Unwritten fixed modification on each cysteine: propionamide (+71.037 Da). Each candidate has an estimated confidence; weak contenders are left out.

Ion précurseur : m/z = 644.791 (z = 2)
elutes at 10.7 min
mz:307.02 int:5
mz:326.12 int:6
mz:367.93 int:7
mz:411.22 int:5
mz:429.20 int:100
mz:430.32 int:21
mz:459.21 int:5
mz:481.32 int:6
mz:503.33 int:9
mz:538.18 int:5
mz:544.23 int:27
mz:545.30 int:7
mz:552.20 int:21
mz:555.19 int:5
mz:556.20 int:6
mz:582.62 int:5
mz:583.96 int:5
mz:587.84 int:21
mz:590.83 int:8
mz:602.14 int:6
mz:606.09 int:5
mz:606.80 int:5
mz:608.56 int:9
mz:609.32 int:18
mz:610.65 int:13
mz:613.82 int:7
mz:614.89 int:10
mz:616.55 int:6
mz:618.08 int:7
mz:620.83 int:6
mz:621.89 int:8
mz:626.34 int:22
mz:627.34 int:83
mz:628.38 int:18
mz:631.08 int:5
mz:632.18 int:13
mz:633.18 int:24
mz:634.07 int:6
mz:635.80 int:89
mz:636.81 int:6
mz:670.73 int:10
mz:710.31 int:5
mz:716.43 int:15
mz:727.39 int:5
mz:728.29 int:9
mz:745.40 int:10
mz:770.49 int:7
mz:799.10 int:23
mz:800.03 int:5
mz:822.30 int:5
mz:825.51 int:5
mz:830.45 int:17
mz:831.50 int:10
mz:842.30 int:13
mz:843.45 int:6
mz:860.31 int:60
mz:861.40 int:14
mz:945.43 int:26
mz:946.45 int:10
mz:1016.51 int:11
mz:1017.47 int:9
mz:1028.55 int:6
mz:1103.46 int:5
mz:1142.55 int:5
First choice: GGASADNATDPANK, 99%
PTMs: none | Calculated monoisotopic mass: 1287.5691 Da | Matched intensity: 68% | Cleavages seen: 10 of 13 | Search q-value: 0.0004 | Measured neutral mass: 1287.567 Da | Stretches of unproven order: A8-T9, P11-A12
What each peak is: b5-H2O = 326.12 | y4-H2O = 411.22 | y4 = 429.20 | y4 13C = 430.32 | b6 = 459.21 | y5 = 544.23 | y11++ = 552.20 | b7-H2O = 555.19 | b7-NH3 = 556.20 | y12++ = 587.84 | b8-H2O = 626.34 | y6-H2O or b8-NH3 = 627.34 | precursor-H2O++ = 635.80 | y7 = 716.43 | b9-H2O = 727.39 | b9-NH3 = 728.29 | b9 = 745.40 | y8 = 830.45 | y8 13C = 831.50 | b10-H2O = 842.30 | b10 = 860.31 | b10 13C = 861.40 | y9 = 945.43 | y9 13C = 946.45 | y10 = 1016.51 | y10 13C = 1017.47 | b12 = 1028.55 | y11 = 1103.46 | b13 = 1142.55

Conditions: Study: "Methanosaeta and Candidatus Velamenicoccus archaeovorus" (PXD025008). Recorded for this sample: run type: fraction series; organism: Methanosaeta and Candidatus Velamenicoccus archaeovorus (enrichment culture); material: cells; medium: methanogenic medium with limonene as carbon source; extract: 10 000 S pellet (10kS cells); fraction: gel slice 02. Digestion: trypsin. Precursors were fragmented using CID; instrument: LTQ Orbitrap Velos. Fragment m/z values are accurate only to about 0.5.